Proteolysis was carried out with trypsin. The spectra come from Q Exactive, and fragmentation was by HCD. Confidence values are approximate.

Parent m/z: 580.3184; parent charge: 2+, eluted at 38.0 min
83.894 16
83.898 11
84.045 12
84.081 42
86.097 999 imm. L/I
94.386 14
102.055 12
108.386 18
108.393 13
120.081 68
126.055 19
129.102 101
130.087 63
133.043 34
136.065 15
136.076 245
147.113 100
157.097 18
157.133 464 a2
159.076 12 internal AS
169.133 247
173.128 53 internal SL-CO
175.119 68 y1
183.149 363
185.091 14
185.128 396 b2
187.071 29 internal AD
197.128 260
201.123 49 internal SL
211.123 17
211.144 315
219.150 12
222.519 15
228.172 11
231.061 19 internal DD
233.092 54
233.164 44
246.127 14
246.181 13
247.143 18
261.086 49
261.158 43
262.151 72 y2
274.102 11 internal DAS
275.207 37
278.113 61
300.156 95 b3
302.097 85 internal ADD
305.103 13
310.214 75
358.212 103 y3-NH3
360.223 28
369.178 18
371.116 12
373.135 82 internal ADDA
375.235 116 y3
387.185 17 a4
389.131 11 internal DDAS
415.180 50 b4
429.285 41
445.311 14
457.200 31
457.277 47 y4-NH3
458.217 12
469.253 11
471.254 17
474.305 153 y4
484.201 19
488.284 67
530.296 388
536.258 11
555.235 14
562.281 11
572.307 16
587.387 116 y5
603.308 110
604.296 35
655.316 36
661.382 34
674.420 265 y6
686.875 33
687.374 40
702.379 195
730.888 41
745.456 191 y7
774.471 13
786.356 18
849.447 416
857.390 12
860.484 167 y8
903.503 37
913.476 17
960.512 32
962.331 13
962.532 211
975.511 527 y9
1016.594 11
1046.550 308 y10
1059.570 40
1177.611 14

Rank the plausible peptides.
IADDASLVLSR - secure
Apparently also in the isolation window: VPLFVDQNVK (2+, m/z 579.83): y1 = 147.113, b2 = 197.128, y2 = 246.181, b3 = 310.214, y3 = 360.223, y4 = 488.284, y5 = 603.308, y6 = 702.379, y7 = 849.447, b8 = 913.476, y8 = 962.532